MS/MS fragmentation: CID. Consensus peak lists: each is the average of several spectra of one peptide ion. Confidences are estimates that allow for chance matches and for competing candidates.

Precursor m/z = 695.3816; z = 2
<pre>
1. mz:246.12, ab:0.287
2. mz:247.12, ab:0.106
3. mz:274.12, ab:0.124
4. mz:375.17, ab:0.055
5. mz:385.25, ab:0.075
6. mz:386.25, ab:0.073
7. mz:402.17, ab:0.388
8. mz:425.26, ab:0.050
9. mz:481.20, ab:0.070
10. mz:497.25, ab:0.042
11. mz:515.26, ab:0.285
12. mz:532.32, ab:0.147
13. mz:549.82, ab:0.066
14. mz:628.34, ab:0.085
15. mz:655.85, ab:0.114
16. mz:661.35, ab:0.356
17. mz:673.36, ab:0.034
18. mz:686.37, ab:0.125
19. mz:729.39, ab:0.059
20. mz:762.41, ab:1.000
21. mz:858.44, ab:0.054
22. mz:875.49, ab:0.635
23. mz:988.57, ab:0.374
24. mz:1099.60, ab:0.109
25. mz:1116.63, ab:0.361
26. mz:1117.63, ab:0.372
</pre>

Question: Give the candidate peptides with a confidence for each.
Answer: C(+57.02)IQLLTEFPIR (firm)

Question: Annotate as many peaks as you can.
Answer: y3+ at 385.25, y4+ at 532.32, y5+ at 661.35, y6+ at 762.41, y7+ at 875.49, y8+ at 988.57, y9+ at 1116.63, b2+ at 274.12, b3+ at 402.17, b4+ at 515.26, b5+ at 628.34, b6+ at 729.39, b7+ at 858.44, y9-NH3+ at 1099.60, y9-H2O++ at 549.82, b4-H2O+ at 497.25, a2+ at 246.12, p-H2O++ at 686.37, a2+ isotope at 247.12, y9+ isotope at 1117.63

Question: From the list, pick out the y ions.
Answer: y3, y4, y5, y6, y7, y8 and y9.

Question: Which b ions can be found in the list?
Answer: b2, b3, b4, b5, b6 and b7.

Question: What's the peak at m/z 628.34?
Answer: The identity of the m/z 628.34 peak is b5+: the first 5 residues (CIQLL), charge 1+.

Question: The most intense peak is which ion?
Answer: The identity of the m/z 762.41 peak is y6+: the last 6 residues (TEFPIR), charge 1+.